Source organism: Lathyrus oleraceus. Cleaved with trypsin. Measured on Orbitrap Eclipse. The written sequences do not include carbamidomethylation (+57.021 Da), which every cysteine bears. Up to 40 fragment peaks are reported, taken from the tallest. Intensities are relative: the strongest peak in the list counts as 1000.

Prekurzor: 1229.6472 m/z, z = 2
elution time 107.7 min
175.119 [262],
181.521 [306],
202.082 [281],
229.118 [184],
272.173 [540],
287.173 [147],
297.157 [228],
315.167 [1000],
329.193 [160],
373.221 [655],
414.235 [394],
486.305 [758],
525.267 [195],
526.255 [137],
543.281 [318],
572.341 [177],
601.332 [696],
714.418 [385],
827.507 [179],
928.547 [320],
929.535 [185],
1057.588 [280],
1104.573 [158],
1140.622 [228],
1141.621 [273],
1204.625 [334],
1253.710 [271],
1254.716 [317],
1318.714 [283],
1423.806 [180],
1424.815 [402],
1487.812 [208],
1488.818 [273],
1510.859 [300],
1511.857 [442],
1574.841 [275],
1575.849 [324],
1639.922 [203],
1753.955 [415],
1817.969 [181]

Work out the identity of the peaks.
315.167 b3, 486.305 y4, 601.332 y5, 373.221 y3, 272.173 y2, 1511.857 y14-CH4SO+i, 414.235 b4, 714.418 y6, 1204.625 y10, 1575.849 y14+i, 928.547 y8, 543.281 b5, 1254.716 y11-CH4SO+i, 1510.859 y14-CH4SO, 202.082 b2, 1057.588 y9, 1574.841 y14, 1488.818 y13+i, 1141.621 y10-CH4SO+i, 1253.710 y11-CH4SO, 175.119 y1, 297.157 b3-H2O, 1140.622 y10-CH4SO, 1487.812 y13, 525.267 b5-H2O, 229.118 internal VE, 827.507 y7, 287.173 a3, 526.255 b5-NH3

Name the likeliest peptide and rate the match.
- NSLVEVNQSGLLM[Oxidation]ETIIDITPR: 99%